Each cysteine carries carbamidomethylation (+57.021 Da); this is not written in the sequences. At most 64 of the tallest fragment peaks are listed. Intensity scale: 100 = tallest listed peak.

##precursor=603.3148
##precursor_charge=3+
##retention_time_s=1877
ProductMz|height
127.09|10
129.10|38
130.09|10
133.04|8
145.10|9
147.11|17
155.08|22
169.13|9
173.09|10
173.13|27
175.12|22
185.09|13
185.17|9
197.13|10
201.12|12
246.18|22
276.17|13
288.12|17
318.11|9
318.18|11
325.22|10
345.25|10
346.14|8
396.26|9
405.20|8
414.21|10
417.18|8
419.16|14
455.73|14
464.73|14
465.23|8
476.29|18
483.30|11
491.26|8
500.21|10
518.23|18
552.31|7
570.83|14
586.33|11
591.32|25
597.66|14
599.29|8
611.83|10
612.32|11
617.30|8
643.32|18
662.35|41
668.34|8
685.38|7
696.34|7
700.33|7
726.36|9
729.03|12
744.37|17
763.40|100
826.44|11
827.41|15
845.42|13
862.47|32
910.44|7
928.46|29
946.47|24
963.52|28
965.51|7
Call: KPVASCTTTVTADMVVK
Conf.: 0.99
Modifications: only the fixed ones
Elemental formula: C76H134N20O26S2
Theoretical neutral mass: 1806.9220 Da
Mass error: +0.3 ppm
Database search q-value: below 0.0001
Organism: Frankia alni
Measured neutral mass: 1806.923 Da
Order taken from the database: K1-V3, S5-C6
Annotated peaks: 129.10 -> y1-H2O, 130.09 -> y1-NH3, 133.04 -> imm. C(cam), 145.10 -> internal-TA-CO, 147.11 -> y1, 155.08 -> internal-TA-H2O, 169.13 -> internal-PV-CO, 173.09 -> internal-TA, 173.13 -> y3²⁺, 197.13 -> internal-PV, 201.12 -> internal-TV, 246.18 -> y2, 288.12 -> internal-TAD, 318.11 -> internal-ADM, 325.22 -> b3, 345.25 -> y3, 346.14 -> internal-DMV, 396.26 -> b4, 414.21 -> b8-H2O²⁺, 417.18 -> internal-ADMV, 419.16 -> internal-TADM, 464.73 -> b9-H2O²⁺, 465.23 -> b9-NH3²⁺, 476.29 -> y4, 591.32 -> y5, 643.32 -> b6, 662.35 -> y6, 726.36 -> b7-H2O, 744.37 -> b7, 763.40 -> y7, 827.41 -> b8-H2O, 845.42 -> b8, 862.47 -> y8, 928.46 -> b9-H2O, 946.47 -> b9, 963.52 -> y9

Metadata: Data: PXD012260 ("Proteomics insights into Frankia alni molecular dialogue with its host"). The sample comes from Frankia alni ACN14a. Recorded for this sample: strain: ACN14a. The enzyme used for digestion was trypsin. Analysis was carried out on Q Exactive.